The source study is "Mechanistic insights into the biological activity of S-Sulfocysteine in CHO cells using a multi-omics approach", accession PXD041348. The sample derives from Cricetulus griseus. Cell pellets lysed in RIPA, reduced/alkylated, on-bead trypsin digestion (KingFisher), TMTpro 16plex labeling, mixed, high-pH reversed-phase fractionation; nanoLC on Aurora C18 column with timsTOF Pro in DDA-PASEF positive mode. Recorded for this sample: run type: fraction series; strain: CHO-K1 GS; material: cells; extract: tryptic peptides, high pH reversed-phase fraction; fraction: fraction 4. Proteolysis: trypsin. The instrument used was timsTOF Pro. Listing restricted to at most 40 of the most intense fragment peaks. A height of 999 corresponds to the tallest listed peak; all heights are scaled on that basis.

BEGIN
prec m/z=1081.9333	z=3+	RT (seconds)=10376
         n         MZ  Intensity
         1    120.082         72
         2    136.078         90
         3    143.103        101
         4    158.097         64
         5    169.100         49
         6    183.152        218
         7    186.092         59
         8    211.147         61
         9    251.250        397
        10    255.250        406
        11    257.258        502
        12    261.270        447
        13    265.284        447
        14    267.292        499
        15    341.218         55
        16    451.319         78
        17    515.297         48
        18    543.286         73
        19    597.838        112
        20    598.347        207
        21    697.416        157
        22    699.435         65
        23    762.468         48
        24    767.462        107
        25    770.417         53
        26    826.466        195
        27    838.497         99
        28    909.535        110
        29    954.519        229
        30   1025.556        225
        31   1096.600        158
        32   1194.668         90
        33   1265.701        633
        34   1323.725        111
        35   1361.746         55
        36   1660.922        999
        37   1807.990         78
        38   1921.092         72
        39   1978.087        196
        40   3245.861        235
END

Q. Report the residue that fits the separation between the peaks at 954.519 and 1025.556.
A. The residue mass of alanine (A) is 71.037, which matches the gap of 71.037.

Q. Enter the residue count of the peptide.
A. Residue count: 26.

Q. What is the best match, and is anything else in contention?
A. (tmtpro)-LSYVAAGDLAPINAFIGGLAAQEVM(ox)K(tmtpro) (high, 99%)

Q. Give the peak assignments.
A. b14 at 1660.922; b10 at 1265.701; y5 at 954.519; y6 at 1025.556; b17 at 1978.087; y4 at 826.466; y7 at 1096.600; y3 at 697.416; y10 at 1323.725; b6 at 909.535; b4 at 767.462; b5 at 838.497; immonium Y at 136.078; b9 at 1194.668; y1 at 451.319; b15 at 1807.990; immonium F at 120.082; IGGL internal at 341.218; y4-CH4SO at 762.468

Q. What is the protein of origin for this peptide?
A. Ubiquitin-like modifier-activating enzyme 1 (Uba1, G3IBG3), residues 386 to 411.